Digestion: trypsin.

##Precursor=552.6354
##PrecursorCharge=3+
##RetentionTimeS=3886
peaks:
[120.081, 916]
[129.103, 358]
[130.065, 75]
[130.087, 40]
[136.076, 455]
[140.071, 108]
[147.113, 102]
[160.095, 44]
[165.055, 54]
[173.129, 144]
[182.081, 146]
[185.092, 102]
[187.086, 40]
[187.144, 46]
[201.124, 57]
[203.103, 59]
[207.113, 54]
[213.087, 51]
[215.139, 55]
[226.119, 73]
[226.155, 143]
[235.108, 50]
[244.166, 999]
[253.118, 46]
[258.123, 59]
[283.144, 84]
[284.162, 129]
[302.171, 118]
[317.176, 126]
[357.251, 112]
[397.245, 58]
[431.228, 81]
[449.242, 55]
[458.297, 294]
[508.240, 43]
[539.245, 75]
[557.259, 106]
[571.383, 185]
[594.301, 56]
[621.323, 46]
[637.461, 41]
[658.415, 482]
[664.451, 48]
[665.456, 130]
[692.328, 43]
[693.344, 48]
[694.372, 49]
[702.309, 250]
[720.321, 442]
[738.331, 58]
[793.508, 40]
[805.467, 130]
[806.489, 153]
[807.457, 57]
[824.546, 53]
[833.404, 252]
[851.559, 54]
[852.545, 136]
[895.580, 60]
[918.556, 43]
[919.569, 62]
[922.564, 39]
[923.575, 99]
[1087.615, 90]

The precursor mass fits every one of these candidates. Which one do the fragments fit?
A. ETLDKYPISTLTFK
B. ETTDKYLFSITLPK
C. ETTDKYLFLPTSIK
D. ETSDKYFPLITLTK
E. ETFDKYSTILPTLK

B, that is, ETTDKYLFSITLPK. Matches (b and y ions) = 1 for A, 7 for B, 5 for C, 1 for D and 3 for E.

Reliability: firm
Fragment annotation: y1 (147.11) | y2 (244.17) | y3 (357.25) | y4 (458.30) | y5 (571.38) | y6 (658.42) | b6 (738.33) | y1-H2O (129.10) | y1-NH3 (130.09) | y2-H2O (226.16) | b2-H2O (213.09) | b5-H2O (557.26) | b6-H2O (720.32) | b7-H2O (833.40) | a2 (203.10) | internal SI-CO (173.13) | internal IT-CO (187.14) | internal SI (201.12) | internal FS-CO (207.11) | internal IT (215.14) | internal FS (235.11) | internal SIT-H2O (284.16) | internal SIT (302.17) | internal FSIT (449.24) | internal TDKY (508.24) | immonium F (120.08) | immonium Y (136.08)